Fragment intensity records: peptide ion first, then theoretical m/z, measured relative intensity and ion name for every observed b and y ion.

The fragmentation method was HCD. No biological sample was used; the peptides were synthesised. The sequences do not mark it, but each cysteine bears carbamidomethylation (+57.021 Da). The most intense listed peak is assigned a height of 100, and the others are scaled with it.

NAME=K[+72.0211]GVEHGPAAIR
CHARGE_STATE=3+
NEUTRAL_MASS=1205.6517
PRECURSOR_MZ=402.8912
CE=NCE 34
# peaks
(175.119 75)(y1)  (258.145 13)(b2)
(264.169 11)(y5++)  (288.203 9)(y2)
(312.161 12)(b5++)  (340.672 3)(b6++)
(357.213 23)(b3)  (359.240 17)(y3)
(361.209 29)(y7++)  (425.730 7)(y8++)
(430.277 40)(y4)  (486.256 17)(b4)
(503.775 13)(y10++)  (527.330 58)(y5)
(584.352 100)(y6)  (623.315 3)(b5)
(680.336 4)(b6)  (721.410 20)(y7)
(850.453 10)(y8)

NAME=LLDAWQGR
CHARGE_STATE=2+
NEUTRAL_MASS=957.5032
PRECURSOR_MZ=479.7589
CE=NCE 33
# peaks
(175.119 16)(y1)  (227.175 12)(b2)
(232.140 8)(y2)  (342.202 7)(b3)
(360.199 9)(y3)  (413.239 1)(b4)
(546.278 19)(y4)  (617.315 38)(y5)
(732.342 100)(y6)  (845.426 21)(y7)

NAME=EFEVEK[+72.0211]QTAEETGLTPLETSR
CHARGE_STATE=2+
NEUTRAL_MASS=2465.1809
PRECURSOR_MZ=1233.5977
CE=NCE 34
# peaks
(175.119 19)(y1)  (262.151 10)(y2)
(277.118 25)(b2)  (363.199 26)(y3)
(406.161 27)(b3)  (492.241 11)(y4)
(505.229 6)(b4)  (634.272 6)(b5)
(702.378 100)(y6)  (803.426 35)(y7)
(834.388 4)(b6)  (916.510 5)(y8)
(973.531 35)(y9)  (1074.579 41)(y10)
(1203.622 31)(y11)  (1332.664 30)(y12)
(1403.701 37)(y13)  (1504.749 53)(y14)
(1632.807 21)(y15)  (1832.924 10)(y16)
(1961.966 8)(y17)

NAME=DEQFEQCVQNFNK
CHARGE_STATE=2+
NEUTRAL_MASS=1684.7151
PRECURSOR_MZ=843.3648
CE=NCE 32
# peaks
(147.113 26)(y1)  (245.077 86)(b2)
(261.156 48)(y2)  (373.135 100)(b3)
(408.224 23)(y3)  (455.216 1)(y7++)
(519.245 3)(y8++)  (520.204 20)(b4)
(522.267 38)(y4)  (649.246 23)(b5)
(650.326 30)(y5)  (749.394 23)(y6)
(777.305 3)(b6)  (909.425 41)(y7)
(937.336 5)(b7)  (1036.404 1)(b8)
(1037.483 29)(y8)  (1164.463 1)(b9)
(1166.526 32)(y9)  (1313.594 18)(y10)
(1441.653 1)(y11)

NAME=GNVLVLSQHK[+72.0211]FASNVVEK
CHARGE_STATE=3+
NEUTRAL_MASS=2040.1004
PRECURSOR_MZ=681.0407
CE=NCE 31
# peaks
(147.113 69)(y1)  (172.072 100)(b2)
(271.140 59)(b3)  (276.155 32)(y2)
(338.187 5)(y6++)  (375.224 23)(y3)
(384.224 29)(b4)  (596.377 7)(b6)
(615.828 24)(y10++)  (675.367 14)(y6)
(679.857 6)(y11++)  (683.409 1)(b7)
(723.373 15)(y12++)  (746.404 32)(y7)
(779.915 41)(y13++)  (784.415 4)(b14++)
(829.449 46)(y14++)  (885.991 32)(y15++)
(893.473 26)(y8)  (935.525 7)(y16++)
(1093.589 8)(y9)  (1230.648 4)(y10)
(1366.748 2)(b12)

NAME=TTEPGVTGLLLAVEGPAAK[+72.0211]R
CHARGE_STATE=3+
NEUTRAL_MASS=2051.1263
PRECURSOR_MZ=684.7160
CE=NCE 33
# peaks
(175.119 37)(y1)  (203.103 8)(b2)
(307.685 14)(y5++)  (332.145 5)(b3)
(336.195 7)(y6++)  (375.235 10)(y2)
(446.272 13)(y3)  (485.769 4)(y9++)
(517.309 12)(y4)  (585.288 4)(b6)
(614.362 58)(y5)  (671.383 100)(y6)
(743.357 8)(b8)  (800.426 71)(y7)
(856.441 20)(b9)  (899.495 32)(y8)
(969.525 26)(b10)  (970.532 38)(y9)
(1082.609 3)(b11)  (1083.616 13)(y10)
(1153.646 5)(b12)  (1196.700 6)(y11)
(1366.805 3)(y13)

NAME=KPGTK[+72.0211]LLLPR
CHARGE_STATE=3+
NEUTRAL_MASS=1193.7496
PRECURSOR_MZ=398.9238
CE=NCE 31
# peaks
(136.589 3)(y2++)  (175.119 58)(y1)
(193.132 10)(y3++)  (226.155 2)(b2)
(272.172 79)(y2)  (292.674 21)(b5++)
(384.224 9)(b4)  (385.256 100)(y3)
(498.340 82)(y4)  (584.340 56)(b5)
(611.424 22)(y5)  (697.424 42)(b6)
(810.508 22)(b7)  (969.609 1)(y8)

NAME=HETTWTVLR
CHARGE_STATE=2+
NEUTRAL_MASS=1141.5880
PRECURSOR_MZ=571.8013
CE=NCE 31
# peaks
(175.119 43)(y1)  (267.109 100)(b2)
(288.203 5)(y2)  (368.156 12)(b3)
(387.271 1)(y3)  (469.204 4)(b4)
(488.319 18)(y4)  (655.283 3)(b5)
(674.398 15)(y5)  (756.331 3)(b6)
(775.446 37)(y6)  (855.400 6)(b7)
(876.494 75)(y7)  (968.484 4)(b8)
(1005.536 65)(y8)

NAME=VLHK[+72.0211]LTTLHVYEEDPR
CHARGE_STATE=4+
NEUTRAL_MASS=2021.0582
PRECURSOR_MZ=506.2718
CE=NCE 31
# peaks
(136.589 1)(y2++)  (175.119 20)(y1)
(213.160 1)(b2)  (258.624 1)(y4++)
(272.172 100)(y2)  (275.671 1)(b4++)
(332.213 2)(b5++)  (350.219 5)(b3)
(372.557 1)(b9+++)  (382.737 1)(b6++)
(387.199 1)(y3)  (433.261 1)(b7++)
(489.803 1)(b8++)  (516.241 1)(y4)
(522.741 2)(y8++)  (550.335 5)(b4)
(558.332 8)(b9++)  (584.305 1)(b14+++)
(607.866 8)(b10++)  (645.284 2)(y5)
(663.419 2)(b5)  (680.331 1)(y11++)
(689.398 3)(b11++)  (753.919 2)(b12++)
(764.466 1)(b6)  (808.347 6)(y6)
(818.441 2)(b13++)  (865.514 2)(b7)
(907.416 3)(y7)  (978.598 1)(b8)
(1044.474 1)(y8)  (1115.657 1)(b9)
(1214.726 1)(b10)

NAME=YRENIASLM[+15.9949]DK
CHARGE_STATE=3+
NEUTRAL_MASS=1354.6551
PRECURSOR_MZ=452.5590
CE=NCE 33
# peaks
(147.113 25)(y1)  (261.633 1)(y4++)
(262.140 11)(y2)  (282.132 3)(b4++)
(320.172 6)(b2)  (338.674 1)(b5++)
(409.175 18)(y3)  (449.214 8)(b3)
(522.259 8)(y4)  (563.257 100)(b4)
(609.291 37)(y5)  (676.341 29)(b5)
(680.328 16)(y6)  (747.378 3)(b6)
(793.412 4)(y7)

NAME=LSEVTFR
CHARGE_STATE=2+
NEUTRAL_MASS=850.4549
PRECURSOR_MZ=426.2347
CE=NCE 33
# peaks
(175.119 41)(y1)  (201.123 18)(b2)
(322.187 9)(y2)  (330.166 8)(b3)
(423.235 27)(y3)  (522.303 40)(y4)
(651.346 52)(y5)  (738.378 100)(y6)

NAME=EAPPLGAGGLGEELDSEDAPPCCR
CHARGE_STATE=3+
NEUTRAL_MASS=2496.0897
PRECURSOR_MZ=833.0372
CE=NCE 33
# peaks
(175.119 17)(y1)  (201.087 18)(b2)
(248.094 13)(y3++)  (298.140 59)(b3)
(395.193 100)(b4)  (508.277 49)(b5)
(1178.569 17)(b13)